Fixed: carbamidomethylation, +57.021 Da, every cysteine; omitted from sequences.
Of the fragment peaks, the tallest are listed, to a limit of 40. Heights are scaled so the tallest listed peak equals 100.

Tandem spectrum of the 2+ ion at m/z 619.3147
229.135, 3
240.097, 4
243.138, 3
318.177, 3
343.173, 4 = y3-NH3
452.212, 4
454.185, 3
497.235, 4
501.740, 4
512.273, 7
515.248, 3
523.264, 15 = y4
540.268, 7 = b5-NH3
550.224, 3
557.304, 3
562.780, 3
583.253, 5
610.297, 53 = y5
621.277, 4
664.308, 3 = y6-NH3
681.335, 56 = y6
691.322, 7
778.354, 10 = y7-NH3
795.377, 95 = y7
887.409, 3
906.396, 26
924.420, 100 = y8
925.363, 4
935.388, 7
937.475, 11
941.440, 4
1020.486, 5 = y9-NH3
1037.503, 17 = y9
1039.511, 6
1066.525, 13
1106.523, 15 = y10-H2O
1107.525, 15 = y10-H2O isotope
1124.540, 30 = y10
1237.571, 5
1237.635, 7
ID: ISIENASYNAR [99%]
Mods: none
Mass error: +4.0 ppm
Backbone bonds with an ion: 7 of 10
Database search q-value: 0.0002
Source protein: Calmodulin (PBANKA_1459500, A0A509ASH7)
Protein's organism: Plasmodium berghei
Measured neutral mass: 1236.615 Da

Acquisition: Protein cleavage by trypsin. The spectra were recorded on timsTOF Pro.